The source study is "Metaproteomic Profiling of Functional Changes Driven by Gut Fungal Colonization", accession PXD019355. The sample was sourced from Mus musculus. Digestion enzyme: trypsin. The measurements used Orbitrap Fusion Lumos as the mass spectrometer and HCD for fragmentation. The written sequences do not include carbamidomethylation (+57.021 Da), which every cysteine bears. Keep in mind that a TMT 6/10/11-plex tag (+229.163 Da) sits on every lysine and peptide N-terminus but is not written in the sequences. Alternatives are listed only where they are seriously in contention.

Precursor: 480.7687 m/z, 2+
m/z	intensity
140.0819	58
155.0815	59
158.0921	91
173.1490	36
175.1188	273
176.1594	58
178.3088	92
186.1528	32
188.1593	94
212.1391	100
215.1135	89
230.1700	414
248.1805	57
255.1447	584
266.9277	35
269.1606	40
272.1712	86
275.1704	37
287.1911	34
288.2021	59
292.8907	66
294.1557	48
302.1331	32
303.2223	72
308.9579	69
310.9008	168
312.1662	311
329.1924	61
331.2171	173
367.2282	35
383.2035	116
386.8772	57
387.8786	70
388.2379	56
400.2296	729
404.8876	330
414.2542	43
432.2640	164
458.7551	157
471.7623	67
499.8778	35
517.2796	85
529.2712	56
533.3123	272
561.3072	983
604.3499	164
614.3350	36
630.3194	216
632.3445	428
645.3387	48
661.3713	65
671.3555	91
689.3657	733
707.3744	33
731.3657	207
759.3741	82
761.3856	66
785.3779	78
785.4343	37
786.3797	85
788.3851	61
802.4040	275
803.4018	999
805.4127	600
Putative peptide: TTEAGPR
Certainty: 99%
Alternative assignments: -
Mods: only the fixed ones
Chemical formula: C37[13C]4H70N11[15N]O14
Precursor mass error: -1.1 ppm
Bond coverage: 6 of 6
Measured neutral mass: 959.523 Da
Residues the ladder does not order: none
Marked peaks:
140.0819	58	unknown
155.0815	59	internal GP
158.0921	91	y1-NH3
173.1490	36	unknown
175.1188	273	y1
176.1594	58	unknown
178.3088	92	unknown
186.1528	32	unknown
188.1593	94	unknown
212.1391	100	unknown
215.1135	89	unknown
230.1700	414	whole tag
248.1805	57	unknown
255.1447	584	y2-NH3
266.9277	35	unknown
269.1606	40	unknown
272.1712	86	y2
275.1704	37	unknown
287.1911	34	unknown
288.2021	59	unknown
292.8907	66	unknown
294.1557	48	unknown
302.1331	32	internal TEA
303.2223	72	a1
308.9579	69	unknown
310.9008	168	unknown
312.1662	311	y3-NH3
329.1924	61	y3
331.2171	173	b1
367.2282	35	unknown
383.2035	116	y4-NH3
386.8772	57	unknown
387.8786	70	unknown
388.2379	56	unknown
400.2296	729	y4
404.8876	330	unknown
414.2542	43	b2-H2O
432.2640	164	b2
458.7551	157	unknown
471.7623	67	p-H2O++
499.8778	35	unknown
517.2796	85	unknown
529.2712	56	y5
533.3123	272	a3
561.3072	983	b3
604.3499	164	a4
614.3350	36	b4-H2O
630.3194	216	y6
632.3445	428	b4
645.3387	48	unknown
661.3713	65	a5
671.3555	91	b5-H2O
689.3657	733	b5
707.3744	33	unknown
731.3657	207	unknown
759.3741	82	unknown
761.3856	66	unknown
785.3779	78	unknown
785.4343	37	unknown
786.3797	85	unknown
788.3851	61	unknown
802.4040	275	unknown
803.4018	999	unknown
805.4127	600	unknown